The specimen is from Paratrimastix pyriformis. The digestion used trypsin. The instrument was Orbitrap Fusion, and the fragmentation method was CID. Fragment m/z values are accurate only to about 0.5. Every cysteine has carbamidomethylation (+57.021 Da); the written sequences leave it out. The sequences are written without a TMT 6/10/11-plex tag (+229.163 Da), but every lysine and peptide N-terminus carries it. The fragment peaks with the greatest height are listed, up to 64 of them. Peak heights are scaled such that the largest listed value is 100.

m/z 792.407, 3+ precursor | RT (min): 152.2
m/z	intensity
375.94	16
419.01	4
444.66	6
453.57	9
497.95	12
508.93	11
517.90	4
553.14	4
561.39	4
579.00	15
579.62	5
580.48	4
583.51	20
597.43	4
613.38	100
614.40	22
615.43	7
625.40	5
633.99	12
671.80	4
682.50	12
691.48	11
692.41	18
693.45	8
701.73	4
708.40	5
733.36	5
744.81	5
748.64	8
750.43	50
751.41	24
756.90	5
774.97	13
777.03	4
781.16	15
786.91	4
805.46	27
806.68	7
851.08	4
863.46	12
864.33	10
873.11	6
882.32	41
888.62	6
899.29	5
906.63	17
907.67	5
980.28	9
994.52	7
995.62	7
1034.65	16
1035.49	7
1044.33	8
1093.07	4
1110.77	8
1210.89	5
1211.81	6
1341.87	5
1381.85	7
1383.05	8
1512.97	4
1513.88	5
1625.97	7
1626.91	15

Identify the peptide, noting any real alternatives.
FSDILTQMTDMIHPVQGGR
Chance of being right: 99%
Close rivals: none

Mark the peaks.
613.38 -> y6, 750.43 -> y7, 375.94 -> y7++, 863.46 -> y8, 994.52 -> y9, 497.95 -> y9++, 671.80 -> y12++, 692.41 -> b4, 805.46 -> b5, 906.63 -> b6, 1034.65 -> b7, 583.51 -> b8++, 633.99 -> b9++, 1381.85 -> b10, 691.48 -> b10++, 756.90 -> b11++, 1625.97 -> b12, 882.32 -> b13++, 980.28 -> b15++, 1044.33 -> b16++, 733.36 -> y7-NH3, 777.03 -> y14-H2O++, 561.39 -> b3-H2O, 888.62 -> b6-H2O, 682.50 -> b10-H2O++, 873.11 -> b13-H2O++, 614.40 -> y6 13C, 693.45 -> b4 13C, 751.41 -> y7 13C, 907.67 -> b6 13C, 1035.49 -> b7 13C

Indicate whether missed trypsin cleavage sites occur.
No, none.